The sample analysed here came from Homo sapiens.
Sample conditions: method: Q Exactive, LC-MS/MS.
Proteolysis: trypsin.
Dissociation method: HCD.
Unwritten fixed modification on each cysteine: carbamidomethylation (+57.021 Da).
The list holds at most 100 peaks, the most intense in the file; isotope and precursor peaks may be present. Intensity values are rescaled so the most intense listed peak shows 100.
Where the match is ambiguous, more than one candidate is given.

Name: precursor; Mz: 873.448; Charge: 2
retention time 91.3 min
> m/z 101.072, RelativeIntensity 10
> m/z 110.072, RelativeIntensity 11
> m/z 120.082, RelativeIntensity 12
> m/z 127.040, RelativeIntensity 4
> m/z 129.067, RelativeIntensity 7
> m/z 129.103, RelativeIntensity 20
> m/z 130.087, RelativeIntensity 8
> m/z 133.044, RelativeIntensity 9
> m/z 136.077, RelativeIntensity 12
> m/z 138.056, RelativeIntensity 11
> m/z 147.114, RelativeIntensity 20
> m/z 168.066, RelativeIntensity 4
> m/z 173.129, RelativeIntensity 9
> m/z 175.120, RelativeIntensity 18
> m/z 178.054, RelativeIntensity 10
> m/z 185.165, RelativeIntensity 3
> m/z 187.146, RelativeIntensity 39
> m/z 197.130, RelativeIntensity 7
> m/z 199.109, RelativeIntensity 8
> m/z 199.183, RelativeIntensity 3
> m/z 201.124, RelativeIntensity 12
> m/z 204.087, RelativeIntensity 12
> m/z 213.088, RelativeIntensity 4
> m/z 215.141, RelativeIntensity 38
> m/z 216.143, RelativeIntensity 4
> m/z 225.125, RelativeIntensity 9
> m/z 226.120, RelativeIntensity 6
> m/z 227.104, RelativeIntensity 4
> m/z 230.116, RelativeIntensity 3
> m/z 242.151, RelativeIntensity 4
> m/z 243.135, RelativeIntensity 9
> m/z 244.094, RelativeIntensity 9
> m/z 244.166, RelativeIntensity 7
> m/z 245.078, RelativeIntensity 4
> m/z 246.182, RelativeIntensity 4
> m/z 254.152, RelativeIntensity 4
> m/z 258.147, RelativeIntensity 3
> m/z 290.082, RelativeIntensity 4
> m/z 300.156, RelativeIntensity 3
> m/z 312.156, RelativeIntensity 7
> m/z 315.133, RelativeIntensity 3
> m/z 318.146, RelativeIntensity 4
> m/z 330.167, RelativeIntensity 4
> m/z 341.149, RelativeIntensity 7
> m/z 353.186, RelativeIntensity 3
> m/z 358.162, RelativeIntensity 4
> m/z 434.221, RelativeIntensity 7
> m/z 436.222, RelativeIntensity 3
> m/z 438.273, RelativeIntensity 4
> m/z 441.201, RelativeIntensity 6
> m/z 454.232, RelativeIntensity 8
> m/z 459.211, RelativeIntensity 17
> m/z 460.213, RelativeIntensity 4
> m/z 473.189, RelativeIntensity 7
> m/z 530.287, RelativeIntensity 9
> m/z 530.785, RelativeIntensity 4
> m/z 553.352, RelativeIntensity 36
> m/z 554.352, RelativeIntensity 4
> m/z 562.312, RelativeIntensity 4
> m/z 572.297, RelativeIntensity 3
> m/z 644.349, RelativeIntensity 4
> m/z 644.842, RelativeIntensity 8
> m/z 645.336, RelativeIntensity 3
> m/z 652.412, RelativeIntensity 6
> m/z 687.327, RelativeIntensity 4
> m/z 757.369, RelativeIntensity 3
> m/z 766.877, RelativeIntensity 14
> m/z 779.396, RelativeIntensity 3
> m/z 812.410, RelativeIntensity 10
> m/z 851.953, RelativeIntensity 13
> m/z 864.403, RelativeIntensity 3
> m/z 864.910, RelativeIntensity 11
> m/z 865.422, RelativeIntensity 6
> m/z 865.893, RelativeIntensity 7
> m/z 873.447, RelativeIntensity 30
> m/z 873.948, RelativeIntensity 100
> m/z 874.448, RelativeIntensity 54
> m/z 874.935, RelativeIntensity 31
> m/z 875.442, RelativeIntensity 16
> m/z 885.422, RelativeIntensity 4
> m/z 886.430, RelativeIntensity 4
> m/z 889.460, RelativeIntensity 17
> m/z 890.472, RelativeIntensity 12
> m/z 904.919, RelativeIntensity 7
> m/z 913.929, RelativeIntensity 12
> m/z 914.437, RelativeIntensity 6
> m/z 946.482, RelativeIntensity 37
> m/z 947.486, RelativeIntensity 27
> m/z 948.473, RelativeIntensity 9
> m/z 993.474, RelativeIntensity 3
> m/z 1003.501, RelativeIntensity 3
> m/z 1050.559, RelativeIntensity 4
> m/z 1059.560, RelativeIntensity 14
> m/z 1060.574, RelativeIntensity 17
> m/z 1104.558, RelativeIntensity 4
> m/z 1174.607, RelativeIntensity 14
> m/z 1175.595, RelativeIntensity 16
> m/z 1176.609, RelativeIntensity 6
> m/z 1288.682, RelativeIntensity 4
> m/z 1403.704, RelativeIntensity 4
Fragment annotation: 175.120 is y1, 434.221 is y3, 562.312 is y4, 889.460 is y7, 946.482 is y8, 1059.560 is y9, 530.287 is y9(2+), 1174.607 is y10, 644.349 is y11(2+), 215.141 is b2, 459.211 is b4, 572.297 is b5, 687.327 is b6, 757.369 is y13-18(2+), 197.130 is b2-18, 441.201 is b4-18, 187.146 is a2, 873.447 is precursor(2+), 358.162 is internal LED, 473.189 is internal EDID, 133.044 is imm. C(cam), 216.143 is b2 M+1, 460.213 is b4 M+1, 530.785 is y9(2+) M+1, 947.486 is y8 M+1
Proposed sequence: TLEDIDLGPTEKCVR
P(correct): 0.98
Modifications: only the fixed ones
Chemical formula: C73H124N20O27S
Bonds covered: 9 of 14
From protein: Citramalyl-CoA lyase, mitochondrial (CLYBL, Q8N0X4)
Residues: 93-107
Taxon: Homo sapiens
Observed mass: 1744.881 Da
Order not shown by the fragments: T1-L2, E3-D4, P9-E11, C13-V14